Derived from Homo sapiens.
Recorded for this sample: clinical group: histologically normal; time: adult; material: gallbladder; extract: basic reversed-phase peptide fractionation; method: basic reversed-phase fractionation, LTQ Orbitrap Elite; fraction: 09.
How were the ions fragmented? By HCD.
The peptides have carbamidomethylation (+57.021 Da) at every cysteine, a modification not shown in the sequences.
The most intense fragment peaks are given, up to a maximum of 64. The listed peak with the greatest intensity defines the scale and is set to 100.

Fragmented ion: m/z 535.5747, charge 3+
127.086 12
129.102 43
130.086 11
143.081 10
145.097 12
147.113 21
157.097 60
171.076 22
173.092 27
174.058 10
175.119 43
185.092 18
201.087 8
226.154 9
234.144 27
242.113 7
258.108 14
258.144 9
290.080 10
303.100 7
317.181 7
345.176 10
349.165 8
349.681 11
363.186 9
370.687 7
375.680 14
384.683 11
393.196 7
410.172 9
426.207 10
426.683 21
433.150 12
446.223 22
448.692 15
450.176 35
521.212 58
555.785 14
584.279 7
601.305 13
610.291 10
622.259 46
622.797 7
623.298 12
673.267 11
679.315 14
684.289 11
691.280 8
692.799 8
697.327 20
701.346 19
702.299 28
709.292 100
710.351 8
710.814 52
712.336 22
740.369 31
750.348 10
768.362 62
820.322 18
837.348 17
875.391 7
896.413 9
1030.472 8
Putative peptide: SPPRGDSAQSTACDR
Confidence: secure, 99%
Calculated mass: 1603.7009 Da
Share of listed intensity explained: 61%
Bond coverage: 9 of 14
Source protein: Placenta-specific protein 9 (PLAC9, Q5JTB6)
Position in protein: 27-41
Organism: Homo sapiens
Peak identities:
127.086 12 unknown
129.102 43 unknown
130.086 11 unknown
143.081 10 unknown
145.097 12 internal TA-28
147.113 21 unknown
157.097 60 a2
171.076 22 unknown
173.092 27 internal TA
174.058 10 unknown
175.119 43 y1
185.092 18 b2
201.087 8 unknown
226.154 9 unknown
234.144 27 unknown
242.113 7 unknown
258.108 14 unknown
258.144 9 unknown
290.080 10 unknown
303.100 7 unknown
317.181 7 unknown
345.176 10 unknown
349.165 8 b7(2+)
349.681 11 unknown
363.186 9 unknown
370.687 7 unknown
375.680 14 b8-18(2+)
384.683 11 b8(2+)
393.196 7 unknown
410.172 9 y7-18(2+)
426.207 10 internal PRGD
426.683 21 unknown
433.150 12 y3-17
446.223 22 unknown
448.692 15 unknown
450.176 35 y3
521.212 58 y4
555.785 14 unknown
584.279 7 internal PRGDSA
601.305 13 unknown
610.291 10 b6
622.259 46 y5
622.797 7 unknown
623.298 12 unknown
673.267 11 unknown
679.315 14 b7-18
684.289 11 unknown
691.280 8 y6-18
692.799 8 unknown
697.327 20 b7
701.346 19 unknown
702.299 28 y13-17(2+)
709.292 100 y6
710.351 8 unknown
710.814 52 y13(2+)
712.336 22 unknown
740.369 31 a8
750.348 10 b8-18
768.362 62 b8
820.322 18 y7-17
837.348 17 y7
875.391 7 unknown
896.413 9 b9
1030.472 8 unknown